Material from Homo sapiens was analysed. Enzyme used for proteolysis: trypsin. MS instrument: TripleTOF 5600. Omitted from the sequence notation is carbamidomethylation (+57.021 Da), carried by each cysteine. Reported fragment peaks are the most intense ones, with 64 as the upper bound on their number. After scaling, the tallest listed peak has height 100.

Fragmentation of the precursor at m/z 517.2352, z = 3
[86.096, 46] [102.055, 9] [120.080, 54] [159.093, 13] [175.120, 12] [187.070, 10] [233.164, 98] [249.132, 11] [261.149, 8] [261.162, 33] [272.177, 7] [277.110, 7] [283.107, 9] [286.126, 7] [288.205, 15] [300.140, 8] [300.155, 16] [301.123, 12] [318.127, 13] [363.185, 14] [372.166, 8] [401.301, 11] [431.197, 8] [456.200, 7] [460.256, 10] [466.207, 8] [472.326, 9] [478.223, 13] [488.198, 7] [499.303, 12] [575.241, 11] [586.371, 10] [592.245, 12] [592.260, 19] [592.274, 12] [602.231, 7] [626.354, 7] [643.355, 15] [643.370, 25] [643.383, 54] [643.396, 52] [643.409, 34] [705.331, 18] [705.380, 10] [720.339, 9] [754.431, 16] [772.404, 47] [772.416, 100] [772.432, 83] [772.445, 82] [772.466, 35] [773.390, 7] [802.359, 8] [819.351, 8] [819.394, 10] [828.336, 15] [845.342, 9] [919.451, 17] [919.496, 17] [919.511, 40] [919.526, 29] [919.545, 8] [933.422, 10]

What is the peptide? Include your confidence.
LGEMWNNLNDSEK, probability 99%

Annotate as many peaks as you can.
y3 +SEK: 363.185
y4 +D: 478.223
y5 +N: 592.260
y6 +L: 705.331
y7 +N: 819.394
y8 +N: 933.422
b3 +LGE: 300.155
b4 +M: 431.197
y5-NH3: 575.241
y7-NH3: 802.359
b7-NH3: 828.336
immonium L/I: 86.096
immonium E: 102.055
immonium W: 159.093

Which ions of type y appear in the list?
y3, y4, y5, y6, y7 and y8.

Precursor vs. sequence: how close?
That is an error of -2.6 ppm, since the calculated m/z is 517.2366.

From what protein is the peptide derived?
High mobility group protein B3 (HMGB3, O15347), residues 127 to 139.